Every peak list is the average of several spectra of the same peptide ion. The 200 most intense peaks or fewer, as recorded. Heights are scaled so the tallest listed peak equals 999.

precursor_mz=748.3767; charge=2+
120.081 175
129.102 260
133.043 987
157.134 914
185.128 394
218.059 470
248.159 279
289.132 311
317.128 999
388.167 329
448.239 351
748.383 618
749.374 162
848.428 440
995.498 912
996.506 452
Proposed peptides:
#1 AIC(cam)GVFTAEVAETK - 0.90
Mods: carbamidomethylation on C3
Elemental formula: C65H106N16O22S
Share of listed intensity explained: 90%
Residues the ladder does not order: A1-I2, C3-V5, T7-V10, A11-E12, T13-K14
Peak annotations:
317.128,int(C(cam)GV)
133.043,imm(C(cam))
157.134,a2+
995.498,y9+
748.383,parent++
218.059,int(C(cam)G)
996.506,y9+ M+1
848.428,y8+
185.128,b2+
448.239,y4+
248.159,y2+
129.102,y1-H2O+
120.081,imm(F)

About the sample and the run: organism=Escherichia coli. These are HCD spectra.